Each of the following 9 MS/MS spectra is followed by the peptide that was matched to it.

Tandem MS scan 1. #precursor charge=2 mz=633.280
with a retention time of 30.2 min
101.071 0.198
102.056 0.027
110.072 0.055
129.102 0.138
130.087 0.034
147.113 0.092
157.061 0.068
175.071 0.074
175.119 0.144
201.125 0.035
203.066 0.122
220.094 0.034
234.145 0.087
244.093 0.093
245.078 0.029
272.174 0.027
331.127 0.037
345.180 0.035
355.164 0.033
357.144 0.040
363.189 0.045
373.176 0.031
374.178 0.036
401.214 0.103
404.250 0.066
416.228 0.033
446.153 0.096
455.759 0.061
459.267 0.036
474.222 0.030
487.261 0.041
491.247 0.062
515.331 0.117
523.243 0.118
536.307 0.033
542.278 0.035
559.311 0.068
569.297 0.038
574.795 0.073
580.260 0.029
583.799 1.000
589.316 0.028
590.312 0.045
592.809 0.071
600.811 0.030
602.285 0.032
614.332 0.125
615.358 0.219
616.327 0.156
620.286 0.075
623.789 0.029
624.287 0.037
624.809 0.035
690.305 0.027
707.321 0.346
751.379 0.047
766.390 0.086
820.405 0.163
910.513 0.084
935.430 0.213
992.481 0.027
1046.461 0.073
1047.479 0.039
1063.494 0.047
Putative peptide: SDQDLSEQESK
Estimated confidence: 0.99
Could also be: none
Assigned peaks: 101.071 [Q immonium] | 102.056 [E immonium] | 129.102 [y1-H2O] | 130.087 [y1-NH3] | 147.113 [y1] | 175.071 [a2] | 203.066 [b2] | 234.145 [y2] | 331.127 [b3] | 345.180 [y3-H2O] | 363.189 [y3] | 446.153 [b4] | 474.222 [y4-NH3] | 491.247 [y4] | 523.243 [y9-H2O^2] | 602.285 [y5-H2O] | 620.286 [y5] | 707.321 [y6] | 820.405 [y7] | 935.430 [y8] | 1046.461 [y9-NH3] | 1063.494 [y9]

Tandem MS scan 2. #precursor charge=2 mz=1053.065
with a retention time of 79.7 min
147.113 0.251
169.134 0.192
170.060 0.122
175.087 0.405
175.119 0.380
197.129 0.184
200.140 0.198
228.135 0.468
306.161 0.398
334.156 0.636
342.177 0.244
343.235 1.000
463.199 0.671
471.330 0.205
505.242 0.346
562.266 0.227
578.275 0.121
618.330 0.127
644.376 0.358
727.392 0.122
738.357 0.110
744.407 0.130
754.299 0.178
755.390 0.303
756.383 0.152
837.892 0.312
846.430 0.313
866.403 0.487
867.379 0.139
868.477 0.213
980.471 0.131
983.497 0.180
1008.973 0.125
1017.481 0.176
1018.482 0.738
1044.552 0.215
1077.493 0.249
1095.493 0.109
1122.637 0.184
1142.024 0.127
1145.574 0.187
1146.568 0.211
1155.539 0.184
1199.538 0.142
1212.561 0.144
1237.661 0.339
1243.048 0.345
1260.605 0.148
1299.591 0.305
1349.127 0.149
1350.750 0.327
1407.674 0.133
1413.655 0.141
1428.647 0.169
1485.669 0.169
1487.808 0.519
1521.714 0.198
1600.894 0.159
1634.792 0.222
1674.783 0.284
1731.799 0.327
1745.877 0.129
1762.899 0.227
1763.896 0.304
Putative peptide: NLNYLHLDYNFNLKPVK
Estimated confidence: 0.99
Could also be: none
Assigned peaks: 147.113 [y1] | 169.134 [int PV-CO] | 197.129 [int PV] | 200.140 [a2] | 228.135 [b2] | 342.177 [b3] | 343.235 [y3] | 471.330 [y4] | 505.242 [b4] | 618.330 [b5] | 727.392 [a6] | 738.357 [b6-NH3] | 744.407 [y12^2] | 755.390 [b6] | 868.477 [b7] | 983.497 [b8] | 1044.552 [precursor-NH3^2] | 1122.637 [y9] | 1146.568 [b9] | 1237.661 [y10] | 1260.605 [b10] | 1350.750 [y11] | 1407.674 [b11] | 1487.808 [y12] | 1521.714 [b12] | 1600.894 [y13] | 1634.792 [b13] | 1745.877 [b14-NH3] | 1762.899 [b14] | 1763.896 [b14 isotope]

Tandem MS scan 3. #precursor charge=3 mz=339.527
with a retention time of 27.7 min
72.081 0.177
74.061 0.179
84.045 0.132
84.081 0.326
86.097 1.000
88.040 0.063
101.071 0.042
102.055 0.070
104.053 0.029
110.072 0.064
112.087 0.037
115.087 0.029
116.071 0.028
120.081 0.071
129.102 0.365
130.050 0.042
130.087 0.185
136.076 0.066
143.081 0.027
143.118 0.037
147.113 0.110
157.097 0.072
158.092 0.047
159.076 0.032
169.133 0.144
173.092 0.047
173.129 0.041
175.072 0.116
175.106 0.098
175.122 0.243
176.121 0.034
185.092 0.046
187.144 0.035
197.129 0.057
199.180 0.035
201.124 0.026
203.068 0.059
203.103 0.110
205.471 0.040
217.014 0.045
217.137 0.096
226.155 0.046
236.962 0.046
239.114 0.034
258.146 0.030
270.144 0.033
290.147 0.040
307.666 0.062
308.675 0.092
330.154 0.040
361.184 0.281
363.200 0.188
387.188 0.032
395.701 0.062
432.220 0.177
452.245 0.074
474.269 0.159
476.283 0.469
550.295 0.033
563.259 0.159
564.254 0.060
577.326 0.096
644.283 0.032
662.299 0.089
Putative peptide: LLKEQEEK
Estimated confidence: 0.98
Could also be: none
Assigned peaks: 74.061 [y1^2] | 84.045 [E-H2O immonium] | 84.081 [K-NH3 immonium] | 86.097 [L/I immonium] | 101.071 [Q immonium] | 102.055 [E immonium] | 129.102 [y1-H2O] | 130.087 [y1-NH3] | 147.113 [y1] | 169.133 [b3-H2O^2] | 199.180 [a2] | 203.103 [y3^2] | 258.146 [y2-H2O] | 387.188 [y3-H2O] | 395.701 [y6^2] | 452.245 [y7^2] | 644.283 [y5-H2O] | 662.299 [y5]

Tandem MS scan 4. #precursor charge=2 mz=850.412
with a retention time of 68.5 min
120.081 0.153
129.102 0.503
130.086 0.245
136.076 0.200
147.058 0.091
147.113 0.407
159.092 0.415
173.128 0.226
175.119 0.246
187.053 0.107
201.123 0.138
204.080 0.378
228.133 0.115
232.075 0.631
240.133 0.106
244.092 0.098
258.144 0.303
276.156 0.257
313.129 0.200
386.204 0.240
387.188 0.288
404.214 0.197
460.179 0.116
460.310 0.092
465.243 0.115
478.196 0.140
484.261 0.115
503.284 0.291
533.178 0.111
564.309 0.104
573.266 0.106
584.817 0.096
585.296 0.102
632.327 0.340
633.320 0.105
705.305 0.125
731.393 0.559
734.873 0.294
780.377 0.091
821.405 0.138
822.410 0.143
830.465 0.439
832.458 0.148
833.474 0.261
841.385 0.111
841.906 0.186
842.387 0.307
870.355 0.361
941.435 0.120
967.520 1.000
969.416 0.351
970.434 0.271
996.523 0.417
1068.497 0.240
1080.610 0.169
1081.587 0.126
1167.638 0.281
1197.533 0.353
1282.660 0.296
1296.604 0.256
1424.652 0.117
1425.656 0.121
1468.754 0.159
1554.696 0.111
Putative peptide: GC(pam)WDSIHVVEVQEK
Estimated confidence: 0.99
Could also be: none
Assigned peaks: 129.102 [y1-H2O] | 130.086 [y1-NH3] | 147.113 [y1] | 159.092 [W immonium] | 173.128 [int SI-CO] | 201.123 [int SI] | 204.080 [a2] | 228.133 [int VQ] | 232.075 [b2] | 258.144 [y2-H2O] | 276.156 [y2] | 386.204 [y3-H2O] | 387.188 [y3-NH3] | 404.214 [y3] | 465.243 [int HVVE] | 484.261 [y8^2] | 503.284 [y4] | 533.178 [b4] | 632.327 [y5] | 633.320 [y11-NH3^2] | 731.393 [y6] | 734.873 [y12^2] | 830.465 [y7] | 841.906 [precursor-NH3^2] | 870.355 [b7] | 941.435 [a8] | 967.520 [y8] | 969.416 [b8] | 1068.497 [b9] | 1080.610 [y9] | 1167.638 [y10] | 1197.533 [b10] | 1282.660 [y11] | 1296.604 [b11] | 1424.652 [b12] | 1425.656 [b12 isotope] | 1468.754 [y12]

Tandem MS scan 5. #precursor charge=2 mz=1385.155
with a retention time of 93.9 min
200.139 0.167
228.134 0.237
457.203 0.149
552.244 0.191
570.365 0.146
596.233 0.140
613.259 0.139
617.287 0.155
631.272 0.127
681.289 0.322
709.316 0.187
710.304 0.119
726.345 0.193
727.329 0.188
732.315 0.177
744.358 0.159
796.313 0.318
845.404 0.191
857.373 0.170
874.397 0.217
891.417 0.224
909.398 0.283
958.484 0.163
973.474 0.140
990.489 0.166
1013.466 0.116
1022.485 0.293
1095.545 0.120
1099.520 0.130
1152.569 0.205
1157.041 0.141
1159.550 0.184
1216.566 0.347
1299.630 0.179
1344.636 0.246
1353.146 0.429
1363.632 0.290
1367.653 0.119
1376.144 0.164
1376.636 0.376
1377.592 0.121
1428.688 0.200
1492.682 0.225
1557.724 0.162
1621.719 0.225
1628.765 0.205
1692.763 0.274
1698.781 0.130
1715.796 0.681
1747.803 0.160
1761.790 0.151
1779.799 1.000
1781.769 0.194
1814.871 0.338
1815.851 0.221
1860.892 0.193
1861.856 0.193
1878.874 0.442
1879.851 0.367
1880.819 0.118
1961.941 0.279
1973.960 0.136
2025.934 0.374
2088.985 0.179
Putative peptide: NLNDSSLFVSAEEFGHLLDENM(ox)GSK
Estimated confidence: 0.90
Could also be: none
Assigned peaks: 200.139 [a2] | 228.134 [b2] | 457.203 [b4] | 552.244 [y5] | 613.259 [b6-H2O] | 617.287 [y6-CH4SO] | 631.272 [b6] | 681.289 [y6] | 726.345 [b7-H2O] | 727.329 [b7-NH3] | 732.315 [y7-CH4SO] | 744.358 [b7] | 796.313 [y7] | 845.404 [y8-CH4SO] | 874.397 [b16^2] | 891.417 [b8] | 909.398 [y8] | 958.484 [y9-CH4SO] | 973.474 [b9-NH3] | 990.489 [b9] | 1013.466 [y18^2] | 1022.485 [y9] | 1095.545 [y10-CH4SO] | 1152.569 [y11-CH4SO] | 1157.041 [y21^2] | 1159.550 [y10] | 1216.566 [y11] | 1299.630 [y12-CH4SO] | 1353.146 [precursor-CH4SO^2] | 1363.632 [y12] | 1376.144 [precursor-H2O^2] | 1376.636 [precursor-NH3^2] | 1492.682 [y13] | 1557.724 [y14-CH4SO] | 1621.719 [y14] | 1628.765 [y15-CH4SO] | 1692.763 [y15] | 1715.796 [y16-CH4SO] | 1747.803 [b16] | 1761.790 [y16-H2O] | 1779.799 [y16] | 1860.892 [b17] | 1861.856 [y17-NH3] | 1878.874 [y17] | 1973.960 [b18] | 2025.934 [y18] | 2088.985 [b19]

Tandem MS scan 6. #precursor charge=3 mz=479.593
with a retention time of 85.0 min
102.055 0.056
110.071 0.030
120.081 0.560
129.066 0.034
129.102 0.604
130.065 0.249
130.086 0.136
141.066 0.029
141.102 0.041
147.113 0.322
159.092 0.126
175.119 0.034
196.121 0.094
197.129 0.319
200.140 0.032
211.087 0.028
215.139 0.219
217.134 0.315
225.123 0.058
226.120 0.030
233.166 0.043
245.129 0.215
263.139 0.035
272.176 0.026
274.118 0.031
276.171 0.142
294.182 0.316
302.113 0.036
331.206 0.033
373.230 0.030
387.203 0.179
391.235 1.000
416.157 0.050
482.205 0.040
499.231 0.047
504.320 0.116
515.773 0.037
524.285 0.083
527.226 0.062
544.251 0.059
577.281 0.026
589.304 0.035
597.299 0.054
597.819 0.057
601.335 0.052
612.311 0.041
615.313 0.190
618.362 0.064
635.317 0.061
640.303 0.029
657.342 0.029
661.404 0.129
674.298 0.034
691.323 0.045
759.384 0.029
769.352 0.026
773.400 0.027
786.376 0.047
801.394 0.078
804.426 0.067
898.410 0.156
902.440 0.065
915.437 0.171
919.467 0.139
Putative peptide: ELFKDWNIPFK
Estimated confidence: 0.99
Could also be: none
Assigned peaks: 102.055 [a1] | 120.081 [F immonium] | 129.102 [y1-H2O] | 130.086 [y1-NH3] | 147.113 [y1] | 159.092 [W immonium] | 196.121 [y3^2] | 215.139 [a2] | 217.134 [int PF-CO] | 225.123 [b2-H2O] | 245.129 [int PF] | 274.118 [int DW-CO] | 276.171 [y2-H2O] | 294.182 [y2] | 302.113 [int DW] | 391.235 [y3] | 416.157 [int DWN] | 504.320 [y4] | 515.773 [y8-NH3^2] | 524.285 [y8^2] | 544.251 [int KDWN] | 577.281 [int FKDW] | 589.304 [y9-NH3^2] | 597.819 [y9^2] | 601.335 [y5-NH3] | 615.313 [b5-H2O] | 618.362 [y5] | 801.394 [b6-H2O] | 902.440 [y7-NH3] | 915.437 [b7-H2O] | 919.467 [y7]

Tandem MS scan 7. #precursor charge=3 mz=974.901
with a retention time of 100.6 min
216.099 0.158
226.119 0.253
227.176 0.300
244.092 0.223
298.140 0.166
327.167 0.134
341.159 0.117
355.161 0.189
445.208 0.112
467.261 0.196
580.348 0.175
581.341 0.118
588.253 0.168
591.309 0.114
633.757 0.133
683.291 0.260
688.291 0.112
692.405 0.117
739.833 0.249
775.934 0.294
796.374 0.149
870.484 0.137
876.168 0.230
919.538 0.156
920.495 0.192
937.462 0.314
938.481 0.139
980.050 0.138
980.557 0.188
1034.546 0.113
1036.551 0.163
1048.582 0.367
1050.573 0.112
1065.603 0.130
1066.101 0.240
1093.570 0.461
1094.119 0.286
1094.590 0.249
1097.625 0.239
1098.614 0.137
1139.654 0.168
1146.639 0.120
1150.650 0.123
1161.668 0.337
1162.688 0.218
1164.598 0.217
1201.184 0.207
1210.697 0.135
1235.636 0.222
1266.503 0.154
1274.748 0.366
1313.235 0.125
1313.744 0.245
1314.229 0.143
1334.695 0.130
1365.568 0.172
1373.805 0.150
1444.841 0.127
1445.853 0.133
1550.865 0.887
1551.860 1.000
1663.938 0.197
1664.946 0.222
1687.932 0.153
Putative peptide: LIAPQTLNLTAVNEAVLIENLEIFRK
Estimated confidence: 0.90
Could also be: none
Assigned peaks: 227.176 [b2] | 581.341 [y9^2] | 692.405 [y5] | 919.538 [y7] | 980.050 [y17^2] | 980.557 [y17^2 isotope] | 1048.582 [y8] | 1161.668 [y9] | 1274.748 [y10] | 1313.235 [y23^2] | 1313.744 [y23^2 isotope] | 1373.805 [y11] | 1444.841 [y12] | 1445.853 [y12 isotope] | 1687.932 [y14]

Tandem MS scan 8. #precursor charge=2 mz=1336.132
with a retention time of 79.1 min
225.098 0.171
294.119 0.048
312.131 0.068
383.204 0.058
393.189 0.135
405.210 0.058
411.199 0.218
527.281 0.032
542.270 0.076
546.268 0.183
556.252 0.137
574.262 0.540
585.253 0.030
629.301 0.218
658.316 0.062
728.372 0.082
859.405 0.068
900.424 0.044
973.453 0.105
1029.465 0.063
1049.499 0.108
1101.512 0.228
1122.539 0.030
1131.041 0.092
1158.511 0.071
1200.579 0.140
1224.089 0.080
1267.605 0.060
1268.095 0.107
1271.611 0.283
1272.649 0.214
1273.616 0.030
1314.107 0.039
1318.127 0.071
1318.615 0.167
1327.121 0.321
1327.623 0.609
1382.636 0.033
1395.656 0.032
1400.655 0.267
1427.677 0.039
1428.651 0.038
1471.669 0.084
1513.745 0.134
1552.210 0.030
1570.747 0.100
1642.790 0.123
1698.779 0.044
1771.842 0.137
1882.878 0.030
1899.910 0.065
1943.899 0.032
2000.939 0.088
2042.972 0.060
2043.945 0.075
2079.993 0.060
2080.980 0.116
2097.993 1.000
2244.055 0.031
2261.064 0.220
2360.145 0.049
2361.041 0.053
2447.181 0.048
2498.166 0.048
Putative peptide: HSSVYPTQEELEAVQNMVSHTER
Estimated confidence: 0.99
Could also be: none
Assigned peaks: 225.098 [b2] | 294.119 [b3-H2O] | 312.131 [b3] | 383.204 [a4] | 393.189 [b4-H2O] | 405.210 [y3] | 411.199 [b4] | 542.270 [y4] | 546.268 [a5] | 556.252 [b5-H2O] | 574.262 [b5] | 585.253 [int PTQEE] | 629.301 [y5] | 728.372 [y6] | 859.405 [y7] | 900.424 [b8] | 973.453 [y8] | 1029.465 [b9] | 1049.499 [y18^2] | 1101.512 [y9] | 1131.041 [y19^2] | 1158.511 [b10] | 1200.579 [y10] | 1224.089 [y21^2] | 1267.605 [y22^2] | 1271.611 [b11] | 1327.121 [precursor-H2O^2] | 1327.623 [precursor-NH3^2] | 1382.636 [b12-H2O] | 1400.655 [b12] | 1471.669 [b13] | 1513.745 [y13] | 1570.747 [b14] | 1642.790 [y14] | 1698.779 [b15] | 1771.842 [y15] | 1882.878 [y16-NH3] | 1899.910 [y16] | 1943.899 [b17] | 2000.939 [y17] | 2042.972 [b18] | 2079.993 [y18-H2O] | 2080.980 [y18-NH3] | 2097.993 [y18] | 2244.055 [y19-NH3] | 2261.064 [y19] | 2360.145 [y20] | 2447.181 [y21]

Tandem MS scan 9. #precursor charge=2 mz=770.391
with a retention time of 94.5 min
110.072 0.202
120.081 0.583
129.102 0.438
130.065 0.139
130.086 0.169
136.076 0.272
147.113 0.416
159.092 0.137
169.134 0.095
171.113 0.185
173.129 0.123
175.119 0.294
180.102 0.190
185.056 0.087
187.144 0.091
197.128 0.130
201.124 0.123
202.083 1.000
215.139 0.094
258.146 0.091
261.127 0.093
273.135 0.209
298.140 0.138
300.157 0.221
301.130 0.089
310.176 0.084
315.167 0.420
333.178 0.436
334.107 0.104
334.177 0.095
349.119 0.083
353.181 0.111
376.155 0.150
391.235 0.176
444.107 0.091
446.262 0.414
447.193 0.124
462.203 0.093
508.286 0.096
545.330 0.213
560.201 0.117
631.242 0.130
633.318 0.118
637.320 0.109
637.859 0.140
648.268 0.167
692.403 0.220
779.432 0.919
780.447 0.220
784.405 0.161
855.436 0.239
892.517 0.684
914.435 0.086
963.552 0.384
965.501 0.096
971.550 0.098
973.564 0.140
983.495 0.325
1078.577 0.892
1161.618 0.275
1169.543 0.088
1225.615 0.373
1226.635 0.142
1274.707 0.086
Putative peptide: SNLM(ox)DAISFVLGEK
Estimated confidence: 0.99
Could also be: none
Assigned peaks: 120.081 [F immonium] | 129.102 [y1-H2O] | 130.086 [y1-NH3] | 147.113 [y1] | 171.113 [int LG] | 173.129 [int IS-CO] | 185.056 [b2-NH3] | 201.124 [int IS] | 202.083 [b2] | 258.146 [y2-H2O] | 261.127 [int LM(ox)] | 298.140 [b3-NH3] | 300.157 [int DAI] | 315.167 [b3] | 333.178 [y3] | 334.107 [int M(ox)DA] | 334.177 [int SFV] | 376.155 [int LM(ox)D] | 446.262 [y4] | 447.193 [int LM(ox)DA] | 462.203 [b4] | 545.330 [y5] | 560.201 [b5-NH3] | 631.242 [b6-NH3] | 648.268 [b6] | 692.403 [y6] | 779.432 [y7] | 892.517 [y8] | 963.552 [y9] | 1078.577 [y10] | 1161.618 [y11-CH4SO] | 1225.615 [y11] | 1274.707 [y12-CH4SO]

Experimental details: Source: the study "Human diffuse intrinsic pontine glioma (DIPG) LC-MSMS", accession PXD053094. Organism(s): Homo sapiens. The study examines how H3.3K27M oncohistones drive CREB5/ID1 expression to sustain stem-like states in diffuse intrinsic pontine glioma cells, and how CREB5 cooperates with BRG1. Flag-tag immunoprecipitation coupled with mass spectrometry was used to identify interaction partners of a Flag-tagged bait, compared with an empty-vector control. Sample conditions: material: anti-Flag immunoprecipitate from whole-cell lysate; extract: Flag affinity pull-down, SDS-PAGE gel bands. Cleaved with trypsin. These are HCD spectra acquired on Q Exactive HF.